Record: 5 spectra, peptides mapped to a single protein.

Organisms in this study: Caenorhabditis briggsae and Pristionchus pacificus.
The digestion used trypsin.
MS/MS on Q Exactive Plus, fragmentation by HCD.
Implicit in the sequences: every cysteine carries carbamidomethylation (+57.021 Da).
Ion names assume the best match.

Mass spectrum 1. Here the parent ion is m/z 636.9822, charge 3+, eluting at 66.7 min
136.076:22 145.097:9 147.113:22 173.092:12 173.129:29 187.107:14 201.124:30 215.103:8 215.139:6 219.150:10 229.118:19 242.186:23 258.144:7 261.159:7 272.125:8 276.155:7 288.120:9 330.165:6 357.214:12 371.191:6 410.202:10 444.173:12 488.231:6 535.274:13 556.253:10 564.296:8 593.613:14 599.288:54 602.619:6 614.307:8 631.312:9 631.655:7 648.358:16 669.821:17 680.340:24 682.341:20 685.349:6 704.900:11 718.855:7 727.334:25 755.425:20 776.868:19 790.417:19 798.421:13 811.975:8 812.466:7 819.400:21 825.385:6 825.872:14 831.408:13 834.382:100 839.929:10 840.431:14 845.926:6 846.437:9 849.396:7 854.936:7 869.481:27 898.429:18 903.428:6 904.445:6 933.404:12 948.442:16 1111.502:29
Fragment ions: y1 +K at 147.113, y2 +E at 276.155, y5 +STA at 535.274, y6 +F at 682.341, y7 +H at 819.400, y7^2 at 410.202, y8 +E at 948.442, y9 +Y at 1111.502, y9^2 at 556.253, y11^2 +NI at 669.821, y12^2 +D at 727.334, y13^2 +V at 776.868, y14^2 +D at 834.382, y15^2 +K at 898.429, y15^3 at 599.288, b2 +LK at 242.186, b3 +D at 357.214, b6 +VDN at 685.349, b10^2 at 614.307, y2-H2O at 258.144, y3-NH3 at 330.165, y14-H2O^2 at 825.385, y14-NH3^2 at 825.872, prec-NH3^3 at 631.312, int. TA-CO at 145.097, int. TA at 173.092, int. DV-CO at 187.107, int. DV at 215.103, int. DVDN at 444.173, imm Y at 136.076
ID: LKDVDNIYEHFSTAEK
Estimated confidence: firm

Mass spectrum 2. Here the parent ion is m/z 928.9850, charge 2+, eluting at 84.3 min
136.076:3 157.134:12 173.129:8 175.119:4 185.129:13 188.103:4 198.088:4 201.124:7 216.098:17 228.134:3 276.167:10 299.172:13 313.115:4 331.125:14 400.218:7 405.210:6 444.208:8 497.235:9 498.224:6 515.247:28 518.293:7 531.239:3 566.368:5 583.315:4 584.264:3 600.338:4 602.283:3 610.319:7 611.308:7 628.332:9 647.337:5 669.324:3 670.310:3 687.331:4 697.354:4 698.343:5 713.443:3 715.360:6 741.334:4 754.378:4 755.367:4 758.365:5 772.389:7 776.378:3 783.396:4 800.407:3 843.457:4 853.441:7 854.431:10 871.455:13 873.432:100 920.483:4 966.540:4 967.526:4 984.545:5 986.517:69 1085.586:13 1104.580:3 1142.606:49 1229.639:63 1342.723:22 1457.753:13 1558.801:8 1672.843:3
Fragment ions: y1 +R at 175.119, y2 +T at 276.167, y3 +E at 405.210, y4 +L at 518.293, y5 +E at 647.337, y6 +E at 776.378, y7 +P at 873.432, y8 +L at 986.517, y9 +V at 1085.586, y10 +G at 1142.606, y11 +S at 1229.639, y12 +L at 1342.723, y13 +D at 1457.753, y14 +T at 1558.801, y15 +N at 1672.843, b2 +AI at 185.129, b3 +N at 299.172, b4 +T at 400.218, b5 +D at 515.247, b6 +L at 628.332, b7 +S at 715.360, b8 +G at 772.389, b9 +V at 871.455, b10 +L at 984.545, y6-H2O at 758.365, b5-H2O at 497.235, b5-NH3 at 498.224, b6-H2O at 610.319, b6-NH3 at 611.308, b7-H2O at 697.354, b7-NH3 at 698.343, b8-H2O at 754.378, b9-H2O at 853.441, b9-NH3 at 854.431, a2 at 157.134, a6 at 600.338, a9 at 843.457, int. LS-CO at 173.129, int. NT-CO at 188.103, int. NT-H2O at 198.088, int. LS at 201.124, int. NT at 216.098, int. IN at 228.134, int. NTD-H2O at 313.115, int. NTD at 331.125, int. INTD at 444.208
ID: AINTDLSGVLPEELETR
Estimated confidence: firm

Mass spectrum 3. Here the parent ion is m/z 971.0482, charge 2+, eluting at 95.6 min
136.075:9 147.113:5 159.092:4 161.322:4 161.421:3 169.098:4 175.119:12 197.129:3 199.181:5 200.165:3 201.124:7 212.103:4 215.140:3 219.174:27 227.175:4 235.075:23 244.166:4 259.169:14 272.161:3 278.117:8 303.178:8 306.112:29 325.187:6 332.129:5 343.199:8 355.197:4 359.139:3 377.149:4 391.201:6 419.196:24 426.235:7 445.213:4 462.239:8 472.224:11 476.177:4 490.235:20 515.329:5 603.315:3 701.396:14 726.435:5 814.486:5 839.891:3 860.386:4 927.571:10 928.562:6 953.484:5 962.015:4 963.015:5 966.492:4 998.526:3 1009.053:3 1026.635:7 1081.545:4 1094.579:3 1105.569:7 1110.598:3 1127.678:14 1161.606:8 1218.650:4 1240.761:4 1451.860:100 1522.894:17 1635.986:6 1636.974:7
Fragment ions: y1 +R at 175.119, y3 +GA at 303.178, y5 +LV at 515.329, y7 +GE at 701.396, y8 +L at 814.486, y9 +L at 927.571, y10 +V at 1026.635, y11 +T at 1127.678, y12 +L at 1240.761, y14 +PN at 1451.860, y14^2 at 726.435, y15 +A at 1522.894, y16 +L at 1635.986, b2 +M(+15.99)S at 235.075, b3 +A at 306.112, b4 +L at 419.196, b5 +A at 490.235, b4-CH4SO at 355.197, b5-CH4SO at 426.235, b5-H2O at 472.224, b11-NH3 at 1110.598, a3 at 278.117, a4 at 391.201, a5 at 462.239, int. AP at 169.098, int. LT-H2O at 197.129, int. LL-CO at 199.181, int. TV at 201.124, int. PN at 212.103, int. LT at 215.140, int. LL at 227.175, int. SAL at 272.161, int. PNL at 325.187, int. SALA at 343.199
ID: M(+15.99)SALAPNLTVLLGELVGAR
Estimated confidence: firm

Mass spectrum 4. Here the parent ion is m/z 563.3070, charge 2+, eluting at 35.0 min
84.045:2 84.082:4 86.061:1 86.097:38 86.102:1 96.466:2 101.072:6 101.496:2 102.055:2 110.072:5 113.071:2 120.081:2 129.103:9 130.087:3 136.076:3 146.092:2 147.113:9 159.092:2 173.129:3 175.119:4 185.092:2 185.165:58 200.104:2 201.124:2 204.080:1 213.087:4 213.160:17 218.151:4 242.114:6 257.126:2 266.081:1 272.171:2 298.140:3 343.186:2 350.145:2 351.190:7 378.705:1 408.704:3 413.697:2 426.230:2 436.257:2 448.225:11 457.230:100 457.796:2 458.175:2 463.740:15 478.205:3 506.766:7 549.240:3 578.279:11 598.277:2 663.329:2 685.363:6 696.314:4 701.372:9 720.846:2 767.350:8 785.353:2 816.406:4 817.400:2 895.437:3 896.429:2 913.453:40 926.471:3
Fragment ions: y1 +K at 147.113, y2 +A at 218.151, y4 +AF at 436.257, y6 +HQ at 701.372, y6^2 at 351.190, y7 +D at 816.406, y7^2 at 408.704, y8 +P at 913.453, y8^2 at 457.230, y9^2 +V at 506.766, b2 +IV at 213.160, y1-H2O at 129.103, y1-NH3 at 130.087, y2-NH3 at 201.124, y8-H2O at 895.437, y8-NH3 at 896.429, y8-H2O^2 at 448.225, a2 at 185.165, int. PD-CO at 185.092, int. QA at 200.104, int. PD at 213.087, int. PDH at 350.145, int. PDHQ at 478.205, int. PDHQA at 549.240, int. PDHQAF at 696.314, imm Q-NH3 at 84.045, imm K-NH3 at 84.082, imm L/I at 86.097, imm Q at 101.072, imm H at 110.072, imm F at 120.081
ID: IVPDHQAFAK
Estimated confidence: firm

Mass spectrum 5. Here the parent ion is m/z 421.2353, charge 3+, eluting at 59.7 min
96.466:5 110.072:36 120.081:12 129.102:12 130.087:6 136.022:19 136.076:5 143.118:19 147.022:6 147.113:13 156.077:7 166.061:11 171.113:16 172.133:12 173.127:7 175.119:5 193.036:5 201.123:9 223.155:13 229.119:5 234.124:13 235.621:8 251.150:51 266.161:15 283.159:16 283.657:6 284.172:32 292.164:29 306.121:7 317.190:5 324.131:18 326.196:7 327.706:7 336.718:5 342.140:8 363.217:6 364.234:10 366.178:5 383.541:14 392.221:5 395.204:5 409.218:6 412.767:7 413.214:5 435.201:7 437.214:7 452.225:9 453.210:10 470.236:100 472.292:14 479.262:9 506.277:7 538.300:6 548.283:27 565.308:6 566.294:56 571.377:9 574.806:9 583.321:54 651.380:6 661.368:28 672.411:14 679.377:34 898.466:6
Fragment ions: y1 +K at 147.113, y2 +H at 284.172, y3 +E at 413.214, y4 +G at 470.236, y4^2 at 235.621, y5 +L at 583.321, y5^2 at 292.164, y7^2 +SL at 392.221, y8 +D at 898.466, y9^2 +I at 506.277, y10^2 +H at 574.806, y10^3 at 383.541, b2 +LH at 251.150, b3 +I at 364.234, b4 +D at 479.262, b5 +S at 566.294, b6 +L at 679.377, y1-H2O at 129.102, y1-NH3 at 130.087, y2-H2O at 266.161, y3-H2O at 395.204, y4-H2O at 452.225, y4-NH3 at 453.210, y5-H2O at 565.308, y5-H2O^2 at 283.159, b5-H2O at 548.283, b6-H2O at 661.368, a2 at 223.155, a5 at 538.300, a6 at 651.380, int. LG-CO at 143.118, int. LG at 171.113, int. SL-CO at 173.127, int. SL at 201.123, int. ID at 229.119, int. GEH-H2O at 306.121, int. GEH at 324.131, int. HID at 366.178, int. LGEH at 437.214, imm H at 110.072
ID: LHIDSLLGEHK
Estimated confidence: firm

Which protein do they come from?
Nol-5 (WBGene00111398, A0A2A6C4Z1, Pristionchus pacificus).